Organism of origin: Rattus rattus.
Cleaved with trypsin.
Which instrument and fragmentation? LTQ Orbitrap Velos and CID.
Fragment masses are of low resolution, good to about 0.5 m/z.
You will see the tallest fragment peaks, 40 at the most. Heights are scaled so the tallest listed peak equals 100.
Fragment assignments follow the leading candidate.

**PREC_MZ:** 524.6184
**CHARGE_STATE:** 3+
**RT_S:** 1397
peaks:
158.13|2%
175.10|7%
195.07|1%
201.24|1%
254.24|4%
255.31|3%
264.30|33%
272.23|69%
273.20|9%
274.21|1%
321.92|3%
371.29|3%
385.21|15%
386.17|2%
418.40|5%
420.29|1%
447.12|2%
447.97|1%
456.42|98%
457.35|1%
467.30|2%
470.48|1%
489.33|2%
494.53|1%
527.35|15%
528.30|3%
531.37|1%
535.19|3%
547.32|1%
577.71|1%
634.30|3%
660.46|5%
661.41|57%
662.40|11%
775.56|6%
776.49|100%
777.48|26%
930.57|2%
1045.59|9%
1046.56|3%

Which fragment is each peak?
| m/z | ion |
|---|---|
| 175.10 | y_1 |
| 264.30 | y_4++ |
| 272.23 | y_7+++ |
| 321.92 | y_5++ |
| 418.40 | b_1 |
| 456.42 | y_8++ |
| 489.33 | b_2 |
| 527.35 | y_4 |
| 661.41 | b_4 |
| 662.40 | b_4 M+1 |
| 930.57 | b_7 |
| 1045.59 | b_8 |
| 1046.56 | b_8 M+1 |

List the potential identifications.
[iTRAQ8plex]-LAGDPGDDPRVR
Assignment confidence: high, 99%
Close rivals: none in contention

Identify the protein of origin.
Chronophin (Pdxp, Q8VD52, Rattus norvegicus), residues 129 to 140.

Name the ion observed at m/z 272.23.
At m/z 272.23: y_7+++, corresponding to the last 7 residues (GDDPRVR), charge 3+.